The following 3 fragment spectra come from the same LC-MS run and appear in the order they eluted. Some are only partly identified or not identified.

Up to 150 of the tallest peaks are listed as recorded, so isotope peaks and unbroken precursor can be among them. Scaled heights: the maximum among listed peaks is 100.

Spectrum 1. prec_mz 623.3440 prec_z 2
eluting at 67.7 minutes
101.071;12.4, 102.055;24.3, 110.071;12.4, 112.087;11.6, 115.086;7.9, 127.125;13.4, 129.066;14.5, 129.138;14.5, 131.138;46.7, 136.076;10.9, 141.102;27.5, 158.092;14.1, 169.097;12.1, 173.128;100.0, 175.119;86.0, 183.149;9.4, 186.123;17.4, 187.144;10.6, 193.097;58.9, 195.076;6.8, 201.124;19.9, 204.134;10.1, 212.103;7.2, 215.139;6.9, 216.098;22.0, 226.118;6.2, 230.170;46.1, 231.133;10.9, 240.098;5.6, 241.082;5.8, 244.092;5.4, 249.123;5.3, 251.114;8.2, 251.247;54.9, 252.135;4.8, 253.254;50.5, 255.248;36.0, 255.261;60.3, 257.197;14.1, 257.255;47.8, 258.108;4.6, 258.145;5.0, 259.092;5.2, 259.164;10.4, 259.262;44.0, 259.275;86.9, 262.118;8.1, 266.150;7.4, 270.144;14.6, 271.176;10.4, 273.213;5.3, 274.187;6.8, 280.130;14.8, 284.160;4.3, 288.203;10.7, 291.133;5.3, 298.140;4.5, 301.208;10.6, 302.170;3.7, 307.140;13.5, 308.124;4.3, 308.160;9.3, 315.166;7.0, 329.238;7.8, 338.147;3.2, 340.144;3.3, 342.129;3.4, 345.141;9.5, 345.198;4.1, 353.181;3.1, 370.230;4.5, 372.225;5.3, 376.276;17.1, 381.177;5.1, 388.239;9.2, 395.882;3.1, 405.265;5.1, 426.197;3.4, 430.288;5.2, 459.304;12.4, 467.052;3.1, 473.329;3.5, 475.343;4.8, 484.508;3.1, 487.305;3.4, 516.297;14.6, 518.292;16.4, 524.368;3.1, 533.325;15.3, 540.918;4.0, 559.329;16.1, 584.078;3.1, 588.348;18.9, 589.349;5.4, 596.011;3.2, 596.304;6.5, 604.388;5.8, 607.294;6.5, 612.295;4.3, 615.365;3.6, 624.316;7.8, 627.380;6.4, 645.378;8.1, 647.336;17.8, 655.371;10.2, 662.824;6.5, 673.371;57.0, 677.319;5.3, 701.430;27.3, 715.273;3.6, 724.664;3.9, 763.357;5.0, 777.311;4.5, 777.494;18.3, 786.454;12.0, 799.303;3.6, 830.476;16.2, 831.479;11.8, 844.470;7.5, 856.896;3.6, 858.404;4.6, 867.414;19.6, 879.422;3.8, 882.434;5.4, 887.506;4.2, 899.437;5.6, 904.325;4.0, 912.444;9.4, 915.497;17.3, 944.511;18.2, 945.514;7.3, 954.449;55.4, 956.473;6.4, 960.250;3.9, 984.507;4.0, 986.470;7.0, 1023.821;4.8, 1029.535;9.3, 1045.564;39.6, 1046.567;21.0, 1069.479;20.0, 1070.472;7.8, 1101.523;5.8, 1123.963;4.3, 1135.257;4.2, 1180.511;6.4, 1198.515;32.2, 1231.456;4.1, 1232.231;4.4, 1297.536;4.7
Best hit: SITNEIEK[Carbamidomethyl]VR - favoured, 75%
Ions assigned: 102.055: Imm-E, 112.087: Imm-R-NH3, 158.092: y1-NH3, 173.128: a2, 175.119: y1, 201.124: b2, 274.187: y2, 284.160: b3-H2O, 302.170: b3, 459.304: y3, 588.348: y4, 589.349: y4 iso1, 701.430: y5, 830.476: y6, 831.479: y6 iso1, 944.511: y7, 945.514: y7 iso1, 1045.564: y8, 1046.567: y8 iso1

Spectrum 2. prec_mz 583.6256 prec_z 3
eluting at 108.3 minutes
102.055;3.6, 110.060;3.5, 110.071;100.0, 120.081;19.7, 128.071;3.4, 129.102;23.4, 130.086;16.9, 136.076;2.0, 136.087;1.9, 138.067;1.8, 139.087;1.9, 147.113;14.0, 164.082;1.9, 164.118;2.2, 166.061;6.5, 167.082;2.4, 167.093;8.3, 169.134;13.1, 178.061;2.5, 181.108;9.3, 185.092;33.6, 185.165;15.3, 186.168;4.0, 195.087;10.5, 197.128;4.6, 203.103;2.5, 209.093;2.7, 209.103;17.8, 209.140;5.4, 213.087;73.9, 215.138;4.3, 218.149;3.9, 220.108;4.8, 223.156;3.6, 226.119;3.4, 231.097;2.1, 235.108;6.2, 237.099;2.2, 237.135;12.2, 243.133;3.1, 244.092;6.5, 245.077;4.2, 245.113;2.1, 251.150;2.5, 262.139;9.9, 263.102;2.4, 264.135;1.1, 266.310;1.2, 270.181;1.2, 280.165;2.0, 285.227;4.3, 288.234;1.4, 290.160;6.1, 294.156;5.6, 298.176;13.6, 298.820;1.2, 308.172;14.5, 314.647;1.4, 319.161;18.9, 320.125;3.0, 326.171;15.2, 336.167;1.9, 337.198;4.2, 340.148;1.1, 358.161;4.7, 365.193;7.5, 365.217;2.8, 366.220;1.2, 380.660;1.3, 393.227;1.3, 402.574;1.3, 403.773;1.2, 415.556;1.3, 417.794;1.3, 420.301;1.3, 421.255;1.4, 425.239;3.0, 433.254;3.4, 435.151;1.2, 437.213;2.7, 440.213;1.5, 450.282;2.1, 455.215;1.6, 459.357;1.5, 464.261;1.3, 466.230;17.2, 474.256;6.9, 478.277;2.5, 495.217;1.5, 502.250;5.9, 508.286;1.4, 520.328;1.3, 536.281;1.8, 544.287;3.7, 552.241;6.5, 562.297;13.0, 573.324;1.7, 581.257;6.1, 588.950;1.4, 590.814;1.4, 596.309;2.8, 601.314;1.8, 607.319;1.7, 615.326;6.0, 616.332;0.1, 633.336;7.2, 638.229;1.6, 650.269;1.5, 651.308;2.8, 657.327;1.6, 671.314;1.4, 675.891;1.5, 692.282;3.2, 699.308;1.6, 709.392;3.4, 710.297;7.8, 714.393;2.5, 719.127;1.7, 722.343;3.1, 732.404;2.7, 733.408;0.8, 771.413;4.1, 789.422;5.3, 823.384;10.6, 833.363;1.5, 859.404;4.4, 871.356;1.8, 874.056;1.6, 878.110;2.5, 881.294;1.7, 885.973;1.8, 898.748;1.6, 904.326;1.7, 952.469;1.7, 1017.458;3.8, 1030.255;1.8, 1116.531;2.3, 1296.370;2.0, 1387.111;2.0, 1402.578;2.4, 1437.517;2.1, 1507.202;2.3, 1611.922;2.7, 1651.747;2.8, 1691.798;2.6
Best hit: [Delta:H(2)C(2)]-EGIVHAVGHLEDFGDK - probable, 90%
Mass error: +1.2 ppm | Explained intensity: 71% | Cleavages seen: 14 of 15
Ions assigned: 102.055: Imm-E, 110.071: Imm-H, 120.081: Imm-F, 128.071: a1, 129.102: y1-H2O, 130.086: y1-NH3, 147.113: y1, 167.093: internal GH-CO, 181.108: internal HA-CO, 185.092: a2, 195.087: internal GH, 209.103: internal HA, 209.140: internal VH-CO, 213.087: b2, 215.138: internal LE-CO, 223.156: internal HL-CO, 235.108: internal DF-CO, 237.135: internal VH, 243.133: internal LE, 245.077: internal ED, 245.113: y2-NH3, 251.150: internal HL, 262.139: y2, 263.102: internal DF, 270.181: internal GIV, 294.156: internal VGH, 298.176: a3, 308.172: internal VHA, 319.161: y3, 320.125: internal DFG, 326.171: b3, 340.148: internal LED-H2O, 358.161: internal LED, 365.193: internal HAVG, 421.255: internal IVHA, 425.239: b4, 435.151: internal DFGD, 437.213: internal GHLE, 466.230: y4, 495.217: internal HLED, 544.287: b5-H2O, 562.297: b5, 581.257: y5, 615.326: b6-H2O, 616.332: b6-H2O iso1, 633.336: b6, 692.282: y6-H2O, 710.297: y6, 714.393: b7-H2O, 732.404: b7, 733.408: b7 iso1, 771.413: b8-H2O, 789.422: b8, 823.384: y7, 1017.458: y9, 1116.531: y10

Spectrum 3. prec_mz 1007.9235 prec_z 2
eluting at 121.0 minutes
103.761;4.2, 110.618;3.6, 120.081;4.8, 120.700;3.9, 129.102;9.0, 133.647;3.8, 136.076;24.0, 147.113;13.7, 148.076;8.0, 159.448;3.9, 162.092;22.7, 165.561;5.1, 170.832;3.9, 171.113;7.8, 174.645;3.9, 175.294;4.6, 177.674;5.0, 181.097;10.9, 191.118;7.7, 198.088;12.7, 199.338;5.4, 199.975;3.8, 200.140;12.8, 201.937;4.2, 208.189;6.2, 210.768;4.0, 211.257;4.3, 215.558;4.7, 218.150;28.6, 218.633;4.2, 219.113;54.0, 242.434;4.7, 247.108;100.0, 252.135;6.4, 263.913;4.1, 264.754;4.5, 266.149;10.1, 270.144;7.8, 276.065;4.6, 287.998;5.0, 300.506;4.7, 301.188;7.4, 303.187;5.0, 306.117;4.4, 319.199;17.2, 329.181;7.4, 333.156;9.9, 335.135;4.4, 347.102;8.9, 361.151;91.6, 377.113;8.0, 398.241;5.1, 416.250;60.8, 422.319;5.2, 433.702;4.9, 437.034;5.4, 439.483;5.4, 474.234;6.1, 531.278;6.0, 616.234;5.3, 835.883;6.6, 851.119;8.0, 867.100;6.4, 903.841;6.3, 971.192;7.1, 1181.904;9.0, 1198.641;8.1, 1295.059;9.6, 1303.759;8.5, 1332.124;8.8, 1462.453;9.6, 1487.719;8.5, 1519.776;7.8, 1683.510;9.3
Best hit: [Delta:H(2)C(2)]-YGNITC[Carbamidomethyl]DAGDDEFDPTAK - uncertain, 40%
Ions assigned: 120.081: Imm-F, 129.102: y1-H2O, 136.076: Imm-Y, 147.113: y1, 162.092: a1, 200.140: y2-H2O, 218.150: y2, 219.113: a2, 247.108: b2, 252.135: internal PTA-H2O, 270.144: internal PTA, 276.065: internal C[Carbamidomethyl]D, 301.188: y3-H2O, 319.199: y3, 329.181: internal NIT, 333.156: a3, 347.102: internal C[Carbamidomethyl]DA, 361.151: b3, 377.113: internal TC[Carbamidomethyl]D, 398.241: y4-H2O, 416.250: y4, 474.234: b4, 531.278: y5

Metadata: This sample is of Mytilus galloprovincialis origin. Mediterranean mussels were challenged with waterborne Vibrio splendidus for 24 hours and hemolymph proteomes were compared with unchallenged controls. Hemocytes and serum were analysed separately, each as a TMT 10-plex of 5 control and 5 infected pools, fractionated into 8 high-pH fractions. Conditions of this sample: run type: fraction series; material: hemocytes; tmt mix: 5 control and 5 Vibrio splendidus infected pools; fraction: high pH fraction 1. The enzyme used for digestion was trypsin. Analysis was carried out on LTQ Orbitrap Elite.